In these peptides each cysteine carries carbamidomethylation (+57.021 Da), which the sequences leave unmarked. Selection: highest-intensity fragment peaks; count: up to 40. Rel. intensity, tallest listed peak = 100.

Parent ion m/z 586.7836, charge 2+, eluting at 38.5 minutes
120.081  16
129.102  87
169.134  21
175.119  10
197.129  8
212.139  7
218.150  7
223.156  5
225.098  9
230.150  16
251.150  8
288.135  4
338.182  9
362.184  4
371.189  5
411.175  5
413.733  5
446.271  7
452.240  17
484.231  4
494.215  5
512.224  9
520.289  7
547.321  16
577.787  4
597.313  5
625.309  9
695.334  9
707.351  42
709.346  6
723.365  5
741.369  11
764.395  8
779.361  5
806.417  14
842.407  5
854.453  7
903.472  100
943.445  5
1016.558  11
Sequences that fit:
1. QTTFTNFDAK	90%
Modified residues: none
Theoretical neutral mass: 1171.5510 Da
Error: +1.4 ppm
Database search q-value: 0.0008
Protein's organism: Dicentrarchus labrax
Order not shown by the fragments: Q1-T2, T5-D8, A9-K10
Identified fragments:
129.102,y1-H2O
120.081,F immonium
695.334,y6
218.150,y2
943.445,y8
842.407,y7
577.787,prec-H2O²⁺
Likely interfering peptide: TKTWSHLPVCTSALR/3 at m/z 586.31, with y1 175.119, b2 230.150, y4 446.271, y5 547.321, y6 707.351, b6 741.369, y7 806.417, b7 854.453, y8 903.472, y9 1016.558

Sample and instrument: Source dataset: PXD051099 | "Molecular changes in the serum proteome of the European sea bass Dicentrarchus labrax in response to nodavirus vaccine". Sampled organism(s): Dicentrarchus labrax. Sample conditions: material: blood serum. Peptides were generated by digestion with trypsin. The spectra were recorded on Orbitrap Exploris 480.